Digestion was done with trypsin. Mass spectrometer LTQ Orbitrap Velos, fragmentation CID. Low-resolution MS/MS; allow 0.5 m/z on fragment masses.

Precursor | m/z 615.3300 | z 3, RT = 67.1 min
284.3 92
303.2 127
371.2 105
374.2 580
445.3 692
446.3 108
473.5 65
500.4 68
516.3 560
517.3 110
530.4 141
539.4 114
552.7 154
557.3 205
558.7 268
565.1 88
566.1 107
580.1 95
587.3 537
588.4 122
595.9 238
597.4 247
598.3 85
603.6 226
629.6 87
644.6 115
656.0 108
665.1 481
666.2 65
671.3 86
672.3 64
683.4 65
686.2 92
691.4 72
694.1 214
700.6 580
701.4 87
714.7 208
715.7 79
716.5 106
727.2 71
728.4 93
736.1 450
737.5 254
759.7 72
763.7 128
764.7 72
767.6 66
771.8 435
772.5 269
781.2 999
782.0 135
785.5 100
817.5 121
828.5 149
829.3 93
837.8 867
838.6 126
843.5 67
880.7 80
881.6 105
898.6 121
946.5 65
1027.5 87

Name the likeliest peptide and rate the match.
GLISSVDLLETEAAAAQR (99%)

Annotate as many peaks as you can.
284.3 (b3), 303.2 (y2), 371.2 (b4), 374.2 (y3), 445.3 (y4), 446.3 (y4 iso1), 516.3 (y5), 517.3 (y5 iso1), 530.4 (y10^2), 557.3 (b6), 565.1 (b11^2), 587.3 (y6), 588.4 (y6 iso1), 629.6 (b12^2), 644.6 (y12^2), 656.0 (b13-H2O^2), 665.1 (b13^2), 691.4 (b14-H2O^2), 694.1 (y13^2), 700.6 (b14^2), 716.5 (y7), 736.1 (b15^2), 737.5 (y14^2), 767.6 (b8-H2O), 771.8 (b16^2), 781.2 (y15^2), 785.5 (b8), 817.5 (y8), 837.8 (y16^2), 898.6 (b9), 946.5 (y9), 1027.5 (b10)

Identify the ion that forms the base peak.
m/z 781.2 is due to y15^2, that is, the last 15 residues (SSVDLLETEAAAAQR), charge 2+.

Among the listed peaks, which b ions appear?
b3, b4, b6, b8, b9, b10, b11, b12, b13, b14, b15 and b16.

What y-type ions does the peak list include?
y2, y3, y4, y5, y6, y7, y8, y9, y10, y12, y13, y14, y15 and y16.